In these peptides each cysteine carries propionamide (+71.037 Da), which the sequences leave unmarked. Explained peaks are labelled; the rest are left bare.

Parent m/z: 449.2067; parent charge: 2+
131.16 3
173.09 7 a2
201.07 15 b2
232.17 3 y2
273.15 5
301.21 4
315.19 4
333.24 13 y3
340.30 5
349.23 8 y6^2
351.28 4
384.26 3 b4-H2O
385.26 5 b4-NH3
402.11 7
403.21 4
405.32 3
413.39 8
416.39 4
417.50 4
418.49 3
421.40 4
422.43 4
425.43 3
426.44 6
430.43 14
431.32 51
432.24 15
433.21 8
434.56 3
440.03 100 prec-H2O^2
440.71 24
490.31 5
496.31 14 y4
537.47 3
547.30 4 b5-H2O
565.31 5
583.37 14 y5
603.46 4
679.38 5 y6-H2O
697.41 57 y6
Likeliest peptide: AENSYTGR 0.99
Molecular formula: C36H56N12O15 | Theoretical neutral mass: 896.3988 Da | Matched intensity: 54% | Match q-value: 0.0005 | Source protein: Asparagine--tRNA ligase (asnC, Q185B5) | Residues: 234-241

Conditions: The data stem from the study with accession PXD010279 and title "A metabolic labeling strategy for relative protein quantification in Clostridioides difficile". Species of origin: Clostridioides difficile 630. Experimental condition: strain: 630Δerm; material: cells; extract: cytosolic protein fraction; medium: brain heart infusion (BHI) complex medium; time: late exponential phase; internal standard: 15N-labelled cells grown on 15N-CDCM. Protease for the digest: trypsin. Fragment spectra were generated by CID and measured on LTQ Orbitrap Velos. Fragment tolerance: 0.5 m/z.